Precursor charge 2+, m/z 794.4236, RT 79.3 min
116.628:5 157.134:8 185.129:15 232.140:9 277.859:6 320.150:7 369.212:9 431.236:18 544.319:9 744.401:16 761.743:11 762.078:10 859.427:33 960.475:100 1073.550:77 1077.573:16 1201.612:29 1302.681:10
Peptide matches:
* ALTTQLTDAELAQGR, near certain, 99%
Chemical formula: C66H114N20O25; Theoretical neutral mass: 1586.8264 Da; Error: +3.9 ppm; Explained intensity: 83%; Cleavages seen: 9 of 14; Source protein: NAD-dependent malic enzyme, mitochondrial (Me2, Q99KE1); Observed mass: 1586.833 Da
Peak labels: a2 = 157.134, b2 = 185.129, y2 = 232.140, b4-H2O = 369.212, y4 = 431.236, y5 = 544.319, y7 = 744.401, y8 = 859.427, y9 = 960.475, y10 = 1073.550, y11 = 1201.612

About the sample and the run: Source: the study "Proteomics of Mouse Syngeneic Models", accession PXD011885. The sample was sourced from Mus musculus. The sample: strain: CT26; tumor type: colorectal cancer; extract: membrane-enriched fraction. For digestion, trypsin was used. Data were collected with HCD fragmentation on Q Exactive.